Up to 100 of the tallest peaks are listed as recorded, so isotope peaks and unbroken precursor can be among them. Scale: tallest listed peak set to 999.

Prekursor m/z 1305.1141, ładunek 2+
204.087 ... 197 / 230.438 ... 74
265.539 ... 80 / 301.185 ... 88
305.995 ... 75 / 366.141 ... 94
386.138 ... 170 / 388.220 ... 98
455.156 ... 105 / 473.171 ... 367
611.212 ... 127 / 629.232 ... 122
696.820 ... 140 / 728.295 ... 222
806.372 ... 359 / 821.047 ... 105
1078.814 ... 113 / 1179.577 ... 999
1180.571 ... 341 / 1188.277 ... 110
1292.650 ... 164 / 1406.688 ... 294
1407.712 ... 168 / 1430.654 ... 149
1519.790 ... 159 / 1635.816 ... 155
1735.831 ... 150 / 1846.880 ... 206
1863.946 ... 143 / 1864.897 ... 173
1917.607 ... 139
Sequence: C[+39.9949]ELSSSVQTDINLPYLTMDASGPK
How sure: weak
Other candidates: none
Measured neutral mass: 2608.214 Da
Fragment assignments: y3 at 301.185, y4 at 388.220, y8 at 806.372, y11 at 1179.577, y12 at 1292.650, y13 at 1406.688, y14 at 1519.790, y16 at 1735.831, y17 at 1863.946, b3 at 386.138, b4 at 473.171, b13 at 1430.654, y17-NH3 at 1846.880, b4-H2O at 455.156, b6-H2O at 629.232, b7-H2O at 728.295, y11+i at 1180.571

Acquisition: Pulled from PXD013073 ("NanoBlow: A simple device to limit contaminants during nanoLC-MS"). This one is from Mus musculus. Experimental condition: material: brain tryptic digest; dose: 100 ng peptide injected. Protein cleavage by trypsin. Tandem mass spectra were obtained on Q Exactive by means of HCD fragmentation.